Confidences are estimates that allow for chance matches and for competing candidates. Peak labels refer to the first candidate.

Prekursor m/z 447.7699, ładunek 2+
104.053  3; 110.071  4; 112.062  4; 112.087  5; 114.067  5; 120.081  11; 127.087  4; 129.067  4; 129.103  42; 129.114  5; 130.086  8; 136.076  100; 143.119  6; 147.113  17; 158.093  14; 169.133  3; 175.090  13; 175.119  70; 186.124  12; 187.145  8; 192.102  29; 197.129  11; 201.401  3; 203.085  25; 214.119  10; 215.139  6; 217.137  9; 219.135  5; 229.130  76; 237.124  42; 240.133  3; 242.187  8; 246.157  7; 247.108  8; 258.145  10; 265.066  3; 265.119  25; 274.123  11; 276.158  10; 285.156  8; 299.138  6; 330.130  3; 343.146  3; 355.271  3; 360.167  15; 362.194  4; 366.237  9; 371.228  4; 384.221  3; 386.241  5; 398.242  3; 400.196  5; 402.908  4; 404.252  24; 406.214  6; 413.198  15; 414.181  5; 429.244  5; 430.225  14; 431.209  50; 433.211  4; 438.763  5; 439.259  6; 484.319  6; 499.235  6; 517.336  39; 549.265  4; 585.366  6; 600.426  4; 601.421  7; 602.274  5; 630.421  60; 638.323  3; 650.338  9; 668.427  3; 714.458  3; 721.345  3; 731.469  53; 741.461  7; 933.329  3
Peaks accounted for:
147.11: y1 +K
276.16: y2 +E
404.25: y3 +K
517.34: y4 +I
630.42: y5 +I
731.47: y6 +T
366.24: y6 2+
265.12: b2 +YT
129.10: y1-H2O
130.09: y1-NH3
258.15: y2-H2O
386.24: y3-H2O
247.11: b2-H2O
237.12: a2
438.76: parent-H2O 2+
439.26: parent-NH3 2+
355.27: IIK internal
371.23: IKE internal
136.08: immonium Y
Putative peptide: YTIIKEK
Match confidence: firm, 99%
Alternative assignments: -
PTMs: none
Theoretical neutral mass: 893.5222 Da
Mass error: +3.4 ppm
Matched intensity: 44%
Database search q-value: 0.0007
Species: Methanococcus maripaludis
Measured neutral mass: 893.525 Da
Stretches of unproven order: none

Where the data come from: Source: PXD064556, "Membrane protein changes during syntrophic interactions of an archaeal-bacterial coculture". The study's record names Nitratidesulfovibrio vulgaris str. Hildenborough and Methanococcus maripaludis S2. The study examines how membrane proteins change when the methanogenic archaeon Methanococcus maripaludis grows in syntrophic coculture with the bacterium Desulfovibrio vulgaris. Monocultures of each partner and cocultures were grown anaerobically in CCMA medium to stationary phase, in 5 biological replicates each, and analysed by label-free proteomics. enzyme=trypsin. The peptide ions were fragmented by HCD; the mass spectrometer was Orbitrap Exploris 480.